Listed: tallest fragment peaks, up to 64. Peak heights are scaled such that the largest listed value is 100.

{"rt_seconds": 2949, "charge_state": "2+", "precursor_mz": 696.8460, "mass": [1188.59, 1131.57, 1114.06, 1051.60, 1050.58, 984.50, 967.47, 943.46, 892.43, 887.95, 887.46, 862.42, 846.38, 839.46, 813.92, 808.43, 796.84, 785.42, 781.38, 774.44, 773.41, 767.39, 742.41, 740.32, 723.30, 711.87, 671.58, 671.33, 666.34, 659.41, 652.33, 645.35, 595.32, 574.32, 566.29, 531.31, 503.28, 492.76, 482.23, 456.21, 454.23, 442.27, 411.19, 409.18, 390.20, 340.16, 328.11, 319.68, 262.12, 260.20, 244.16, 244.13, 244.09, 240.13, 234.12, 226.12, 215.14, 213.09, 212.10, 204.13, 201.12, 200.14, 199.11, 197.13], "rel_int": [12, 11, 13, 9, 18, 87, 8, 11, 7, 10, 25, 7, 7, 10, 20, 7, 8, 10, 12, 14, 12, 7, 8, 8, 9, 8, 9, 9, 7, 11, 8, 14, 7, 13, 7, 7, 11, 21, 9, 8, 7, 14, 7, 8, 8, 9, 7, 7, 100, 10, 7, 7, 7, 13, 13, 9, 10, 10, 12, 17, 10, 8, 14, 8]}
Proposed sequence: (+57.02)-FGFPNQAALADGK
Posterior probability: 90%
Modifications: carbamidomethylation on the N-terminus
Molecular formula: C63H93N17O19
Calculated monoisotopic mass: 1391.6834 Da
Precursor error: -4.2 ppm
From protein: Uncharacterized protein (PHATRDRAFT_47461, B7G3G2)
Species: Phaeodactylum tricornutum
Neutral mass: 1391.677 Da
Fragment ions: y2 204.13, int(PN) 212.10, a2 234.12, int(ADG) 244.09, b2 262.12, int(PNQ) 340.16, y4 390.20, b3 409.18, int(PNQAA) 482.23, y10++ 492.76, y5 503.28, y11++ 566.29, y6 574.32, int(PNQAAL) 595.32, y7 645.35, y8 773.41, y9 887.46, y10-NH3 967.47, y10 984.50, y11 1131.57, y12 1188.59

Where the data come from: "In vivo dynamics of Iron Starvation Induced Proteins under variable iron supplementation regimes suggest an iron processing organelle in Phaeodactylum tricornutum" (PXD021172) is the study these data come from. Sample origin: Phaeodactylum tricornutum. The peptides come from proteins digested with trypsin. The measurements were made on Q Exactive Plus.